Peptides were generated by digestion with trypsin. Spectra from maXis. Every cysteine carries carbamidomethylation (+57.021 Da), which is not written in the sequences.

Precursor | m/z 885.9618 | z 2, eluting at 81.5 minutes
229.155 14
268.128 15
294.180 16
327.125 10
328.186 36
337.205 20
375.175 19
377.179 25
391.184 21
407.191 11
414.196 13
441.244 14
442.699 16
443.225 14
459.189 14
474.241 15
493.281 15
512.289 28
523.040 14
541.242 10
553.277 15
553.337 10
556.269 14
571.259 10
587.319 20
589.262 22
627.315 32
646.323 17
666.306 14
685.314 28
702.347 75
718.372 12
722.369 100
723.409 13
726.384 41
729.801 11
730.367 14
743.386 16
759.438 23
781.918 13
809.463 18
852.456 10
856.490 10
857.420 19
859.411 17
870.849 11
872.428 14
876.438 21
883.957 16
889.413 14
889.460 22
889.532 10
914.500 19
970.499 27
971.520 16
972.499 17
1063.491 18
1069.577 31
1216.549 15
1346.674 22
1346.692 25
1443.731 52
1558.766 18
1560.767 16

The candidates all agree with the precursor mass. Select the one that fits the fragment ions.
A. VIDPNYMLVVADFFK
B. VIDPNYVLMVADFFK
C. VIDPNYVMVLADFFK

Selected: B, VIDPNYVLMVADFFK. Count the b and y ions that match: 12 for A, 15 for B and 12 for C.

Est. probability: 0.99
Peak identities: 294.180 y2, 328.186 b3, 377.179 int(NYV), 441.244 y3, 556.269 y4, 587.319 int(PNYVL), 627.315 y5, 685.314 b6-17, 702.347 b6, 722.369 y12(2+), 726.384 y6, 857.420 y7, 914.500 b8, 970.499 y8, 1069.577 y9, 1346.674 y11, 1443.731 y12, 1558.766 y13